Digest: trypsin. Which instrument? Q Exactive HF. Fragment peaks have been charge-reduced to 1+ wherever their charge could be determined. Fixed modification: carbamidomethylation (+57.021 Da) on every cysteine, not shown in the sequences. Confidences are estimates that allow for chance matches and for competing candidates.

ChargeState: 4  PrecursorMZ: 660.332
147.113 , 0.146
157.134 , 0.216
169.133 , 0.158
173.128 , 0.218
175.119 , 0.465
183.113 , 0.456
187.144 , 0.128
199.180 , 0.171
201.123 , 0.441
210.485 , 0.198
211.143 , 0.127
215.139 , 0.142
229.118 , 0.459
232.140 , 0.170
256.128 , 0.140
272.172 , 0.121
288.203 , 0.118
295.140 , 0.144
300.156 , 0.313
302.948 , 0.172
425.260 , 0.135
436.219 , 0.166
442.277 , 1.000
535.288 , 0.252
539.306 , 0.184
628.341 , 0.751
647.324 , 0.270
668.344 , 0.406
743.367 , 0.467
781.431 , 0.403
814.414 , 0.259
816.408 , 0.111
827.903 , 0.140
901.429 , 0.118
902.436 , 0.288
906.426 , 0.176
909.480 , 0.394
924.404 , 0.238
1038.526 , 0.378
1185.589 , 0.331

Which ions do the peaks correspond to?
y1: 175.119
y2: 288.203
y3: 425.260
y4: 539.306
y5: 668.344
y6: 781.431
y7: 909.480
y8: 1038.526
y9: 1185.589
y15^2: 906.426
b2: 229.118
b3: 300.156
a2: 201.123

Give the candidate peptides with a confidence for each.
LDAISDVLHSESSVFEQIENHLR, 99%

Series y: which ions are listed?
y1, y2, y3, y4, y5, y6, y7, y8, y9 and y15.

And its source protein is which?
DNA mismatch repair protein MSH3 (Msh3, A0A9J7FHA3), residues 552 to 574 (other genes whose proteins hold it: 3).

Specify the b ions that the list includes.
b2 and b3.

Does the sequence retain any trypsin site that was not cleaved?
Zero missed sites.